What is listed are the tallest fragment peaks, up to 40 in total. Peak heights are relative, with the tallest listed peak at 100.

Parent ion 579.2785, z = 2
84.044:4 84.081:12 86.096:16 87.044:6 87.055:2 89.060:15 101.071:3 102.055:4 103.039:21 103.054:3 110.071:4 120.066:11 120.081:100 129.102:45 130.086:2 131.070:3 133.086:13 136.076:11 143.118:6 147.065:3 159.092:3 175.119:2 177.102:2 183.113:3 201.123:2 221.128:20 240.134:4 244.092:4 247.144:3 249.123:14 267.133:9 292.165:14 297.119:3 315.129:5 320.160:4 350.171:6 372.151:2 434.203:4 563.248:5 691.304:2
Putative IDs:
1) [+57.0215]-VYNEAGVTFT (prob. 75%)
Observed mass: 1156.542 Da
Labelled peaks: 84.044 imm(E-H2O) | 87.055 imm(N) | 102.055 y1-H2O | 120.066 y1 | 120.081 imm(F) | 129.102 a1 | 136.076 imm(Y) | 183.113 int(VT-H2O) | 201.123 int(VT) | 244.092 int(NE) | 249.123 y2-H2O | 267.133 y2 | 292.165 a2 | 297.119 int(NEA-H2O) | 315.129 int(NEA) | 320.160 b2 | 350.171 y3-H2O | 372.151 int(NEAG) | 434.203 b3 | 563.248 b4 | 691.304 b6

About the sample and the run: The proteins were cleaved with trypsin. Fragmentation by HCD.